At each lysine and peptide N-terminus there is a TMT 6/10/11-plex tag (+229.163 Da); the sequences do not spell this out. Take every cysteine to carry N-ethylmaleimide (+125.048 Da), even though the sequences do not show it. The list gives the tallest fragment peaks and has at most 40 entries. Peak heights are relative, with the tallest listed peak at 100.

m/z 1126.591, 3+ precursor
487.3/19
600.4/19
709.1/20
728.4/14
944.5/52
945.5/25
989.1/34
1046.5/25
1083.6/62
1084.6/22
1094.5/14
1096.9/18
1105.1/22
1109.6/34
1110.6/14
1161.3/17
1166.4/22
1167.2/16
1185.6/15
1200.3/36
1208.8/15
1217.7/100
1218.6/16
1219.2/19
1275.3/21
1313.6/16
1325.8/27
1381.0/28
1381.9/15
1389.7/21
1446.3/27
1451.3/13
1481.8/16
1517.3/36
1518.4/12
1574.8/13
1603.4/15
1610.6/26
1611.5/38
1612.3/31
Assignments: 487.3 [b3], 600.4 [b4], 709.1 [y10++], 728.4 [b5], 944.5 [b7], 989.1 [y15++], 1046.5 [y7], 1096.9 [y17++], 1161.3 [y18++], 1166.4 [b19++], 1185.6 [b9], 1208.8 [y19-H2O++ or b20-NH3++], 1217.7 [y19++], 1275.3 [y20++], 1325.8 [y21++], 1389.7 [y22++], 1446.3 [y23++], 1451.3 [b24++], 1481.8 [y24++], 1517.3 [y25++]
Peptide: DAAIQTDLQSESSQEEVRDTINQLTK
Certainty: 99%
Mods: only the fixed ones
Monoisotopic mass: 3376.7364 Da
Explained intensity: 53%
Backbone bonds with an ion: 13 of 25
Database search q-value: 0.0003
Protein match: A-kinase anchor protein 9 (Akap9, Q70FJ1)
Position in protein: 2705-2730
Protein's organism: Mus musculus
Neutral mass: 3376.751 Da
Order not fixed by the main ion series: S10-E11, S12-E16, V17-D19, T20-L24, T25-K26

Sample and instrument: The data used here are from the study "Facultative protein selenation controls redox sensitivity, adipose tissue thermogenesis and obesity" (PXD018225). Sample from Mus musculus. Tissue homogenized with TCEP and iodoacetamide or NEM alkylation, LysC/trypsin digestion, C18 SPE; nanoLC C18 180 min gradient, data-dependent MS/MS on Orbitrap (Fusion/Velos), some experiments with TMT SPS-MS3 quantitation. Digestion protease: trypsin. Run on LTQ Orbitrap Velos, fragmented with CID. Fragment m/z values are accurate only to about 0.5.